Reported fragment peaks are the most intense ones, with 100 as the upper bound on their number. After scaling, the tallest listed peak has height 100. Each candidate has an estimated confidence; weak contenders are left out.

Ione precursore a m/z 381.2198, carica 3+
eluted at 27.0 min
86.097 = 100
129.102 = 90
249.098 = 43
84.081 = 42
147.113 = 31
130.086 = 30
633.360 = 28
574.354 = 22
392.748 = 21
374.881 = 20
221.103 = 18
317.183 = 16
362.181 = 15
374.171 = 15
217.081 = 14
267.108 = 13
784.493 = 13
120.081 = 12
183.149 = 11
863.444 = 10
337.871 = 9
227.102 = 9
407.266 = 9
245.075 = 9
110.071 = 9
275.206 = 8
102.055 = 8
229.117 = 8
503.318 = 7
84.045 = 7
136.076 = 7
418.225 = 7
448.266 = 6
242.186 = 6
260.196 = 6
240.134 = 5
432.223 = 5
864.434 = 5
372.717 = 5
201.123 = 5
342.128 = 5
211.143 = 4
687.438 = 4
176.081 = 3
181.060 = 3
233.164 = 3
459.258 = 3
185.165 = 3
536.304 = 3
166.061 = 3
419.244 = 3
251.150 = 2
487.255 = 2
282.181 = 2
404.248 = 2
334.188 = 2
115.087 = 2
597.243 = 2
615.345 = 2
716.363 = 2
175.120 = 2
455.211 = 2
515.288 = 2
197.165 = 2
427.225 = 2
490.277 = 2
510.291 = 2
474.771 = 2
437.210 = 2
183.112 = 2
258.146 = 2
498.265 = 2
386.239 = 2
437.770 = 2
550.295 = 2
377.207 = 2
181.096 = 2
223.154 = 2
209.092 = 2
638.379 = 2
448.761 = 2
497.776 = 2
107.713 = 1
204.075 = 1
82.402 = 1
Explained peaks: y1 (147.113); y2 (275.206); y3 (404.248); y4 (503.318); y5 (574.354); y6 (687.438); y7 (784.493); y7²⁺ (392.748); b2 (229.117); b4 (455.211); b9²⁺ (498.265); y1-H2O (129.102); y1-NH3 (130.086); y3-H2O (386.239); y8-H2O²⁺ (448.266); y8-NH3²⁺ (448.761); a2 (201.123); int PIA (282.181); int DEP (342.128); int PIAVE (510.291); Imm-E-H2O (84.045); Imm-K-NH3 (84.081); Imm-L/I (86.097); Imm-E (102.055)
Top candidate: IDEPIAVEKK (confidence 99%)
PTMs: none
Molecular formula: C51H88N12O17
Calculated monoisotopic mass: 1140.6390 Da
Mass error: -1.3 ppm
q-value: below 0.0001
Precursor neutral mass: 1140.638 Da
Order taken from the database: I1-D2

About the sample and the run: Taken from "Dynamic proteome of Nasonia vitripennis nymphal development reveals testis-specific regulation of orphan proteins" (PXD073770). organism=Nasonia vitripennis. Digested with trypsin. Spectra from Q Exactive HF.